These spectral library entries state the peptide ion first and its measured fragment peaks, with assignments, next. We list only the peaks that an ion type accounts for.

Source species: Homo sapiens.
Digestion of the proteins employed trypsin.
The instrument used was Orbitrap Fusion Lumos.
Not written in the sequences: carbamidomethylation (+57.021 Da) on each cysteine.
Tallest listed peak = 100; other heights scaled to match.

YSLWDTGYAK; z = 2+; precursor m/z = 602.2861
129.1017	40	y1-H2O
130.0859	10	y1-NH3
136.0751	100	imm. Y
147.1122	18	y1
159.0911	22	imm. W
200.1379	7	y2-H2O
201.1236	8	y2-NH3
218.1486	14	y2
223.1071	41	a2
233.0917	15	b2-H2O
235.1075	17	int. YA
251.1022	23	b2
304.1281	18	int. TGY-H2O
322.1393	6	int. TGY
346.1750	15	b3-H2O
438.2373	9	y4
539.2824	29	y5
654.3085	56	y6
840.3865	80	y7
953.4720	30	y8
1023.4788	7	y9-NH3
1040.5050	41	y9
Conf.: very high, 99%

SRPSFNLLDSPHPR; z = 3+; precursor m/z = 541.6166
175.1185	22	y1
244.1405	8	b2
272.1707	19	y2
345.1713	9	b6^2
409.2295	11	y3
411.2129	10	y7^2
428.2190	14	b4
506.2831	40	y4
593.3130	44	y5
689.3368	80	b6
708.3491	100	y6
774.4257	21	a7
802.4194	47	b7
821.4241	38	y7
1030.5336	13	b9
Conf.: very high, 99%

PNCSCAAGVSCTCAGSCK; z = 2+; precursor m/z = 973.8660
212.1012	56	b2
372.1341	49	b3
451.1949	37	y4
522.2292	30	y5
682.2693	37	y6
943.3394	29	y8
1030.3706	72	y9
1186.4508	100	y11
1257.4921	33	y12
1258.4901	41	y12 iso1
Conf.: very high, 99%